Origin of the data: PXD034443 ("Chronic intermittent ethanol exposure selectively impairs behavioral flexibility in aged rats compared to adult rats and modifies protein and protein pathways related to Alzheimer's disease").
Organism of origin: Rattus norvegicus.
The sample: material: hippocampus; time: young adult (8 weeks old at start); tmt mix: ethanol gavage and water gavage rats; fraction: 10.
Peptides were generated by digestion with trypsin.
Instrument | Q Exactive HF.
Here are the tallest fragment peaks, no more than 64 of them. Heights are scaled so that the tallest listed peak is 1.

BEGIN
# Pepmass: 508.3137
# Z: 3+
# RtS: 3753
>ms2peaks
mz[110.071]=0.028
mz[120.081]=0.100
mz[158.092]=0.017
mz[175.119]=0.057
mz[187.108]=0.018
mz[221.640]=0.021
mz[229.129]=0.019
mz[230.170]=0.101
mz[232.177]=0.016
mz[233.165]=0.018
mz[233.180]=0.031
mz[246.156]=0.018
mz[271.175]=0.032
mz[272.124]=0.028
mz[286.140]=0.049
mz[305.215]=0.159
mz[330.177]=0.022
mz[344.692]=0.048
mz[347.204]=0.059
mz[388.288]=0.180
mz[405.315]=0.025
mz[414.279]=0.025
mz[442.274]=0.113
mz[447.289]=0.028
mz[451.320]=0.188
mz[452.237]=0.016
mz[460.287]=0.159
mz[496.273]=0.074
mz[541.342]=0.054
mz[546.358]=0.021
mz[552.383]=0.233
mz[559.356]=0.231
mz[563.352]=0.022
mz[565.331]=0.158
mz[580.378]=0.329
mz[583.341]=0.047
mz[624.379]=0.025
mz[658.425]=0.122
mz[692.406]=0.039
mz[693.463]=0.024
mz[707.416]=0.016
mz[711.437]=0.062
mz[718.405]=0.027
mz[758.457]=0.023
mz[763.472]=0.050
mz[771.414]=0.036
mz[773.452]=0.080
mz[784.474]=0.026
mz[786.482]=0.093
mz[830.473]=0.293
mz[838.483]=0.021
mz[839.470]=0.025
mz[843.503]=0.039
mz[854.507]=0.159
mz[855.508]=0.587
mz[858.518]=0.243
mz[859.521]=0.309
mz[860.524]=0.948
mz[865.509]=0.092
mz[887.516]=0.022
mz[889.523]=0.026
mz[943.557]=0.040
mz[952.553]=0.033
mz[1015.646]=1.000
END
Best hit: K(+304.21)FLGDVVLTAR
Conf.: 0.80
Other possibilities: (+304.21)-KFLGDVVLTAR - 0.15
Localization is not certain.
Assignments, assuming the first: [(175.119, "y1"), (246.156, "y2"), (347.204, "y3"), (460.287, "y4"), (559.356, "y5"), (658.425, "y6"), (773.452, "y7"), (830.473, "y8"), (943.557, "y9"), (580.378, "b2"), (693.463, "b3"), (865.509, "b5"), (158.092, "y1-NH3"), (229.129, "y2-NH3"), (330.177, "y3-NH3"), (442.274, "y4-H2O"), (221.640, "y4-H2O^2+"), (541.342, "y5-H2O"), (271.175, "y5-H2O^2+"), (563.352, "b2-NH3"), (405.315, "a1"), (552.383, "a2"), (272.124, "int GDV"), (286.140, "int LGD"), (120.081, "F immonium"), (305.215, "tag ion")]